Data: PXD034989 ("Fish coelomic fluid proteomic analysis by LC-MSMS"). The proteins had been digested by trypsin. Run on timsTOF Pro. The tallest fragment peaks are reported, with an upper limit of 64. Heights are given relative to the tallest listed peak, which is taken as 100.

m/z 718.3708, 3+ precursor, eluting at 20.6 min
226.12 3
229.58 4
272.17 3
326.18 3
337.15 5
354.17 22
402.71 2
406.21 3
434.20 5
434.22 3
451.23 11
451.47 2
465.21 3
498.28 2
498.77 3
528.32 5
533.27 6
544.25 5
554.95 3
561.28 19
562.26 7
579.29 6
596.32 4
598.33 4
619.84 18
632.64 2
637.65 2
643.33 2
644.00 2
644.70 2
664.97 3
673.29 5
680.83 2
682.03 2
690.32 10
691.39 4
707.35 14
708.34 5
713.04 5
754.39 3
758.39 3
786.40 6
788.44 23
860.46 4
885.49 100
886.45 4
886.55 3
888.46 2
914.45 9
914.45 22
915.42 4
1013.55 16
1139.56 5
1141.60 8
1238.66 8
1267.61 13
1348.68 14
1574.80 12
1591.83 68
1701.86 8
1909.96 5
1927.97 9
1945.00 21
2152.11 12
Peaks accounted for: internal-PQ (226.12); y2 (272.17); internal-PQQ (354.17); a4 (406.21); b4 (434.20); internal-PPQQ (451.23); y8-17(2+) (498.77); y4 (528.32); b5-18 (544.25); b5 (562.26); internal-PQQPQ (579.29); y10(2+) (619.84); y5 (691.39); internal-PQQPQQ (707.35); y6 (788.44); y14(2+) (860.46); y7 (885.49); b8 (915.42); y8 (1013.55); y9 (1141.60); y10 (1238.66); y13-17 (1574.80); y13 (1591.83); y16-17 (1927.97); y16 (1945.00)
Candidates:
1) [Gln->pyro-Glu]-QPPQQPQQPQQPPYQKPR (confidence 0.99)
Mods: cyclisation to pyroglutamate on the N-terminus; Elemental formula: C96H145N29O28; Precursor error: +4.3 ppm; Explained intensity: 64%; Neutral mass: 2152.091 Da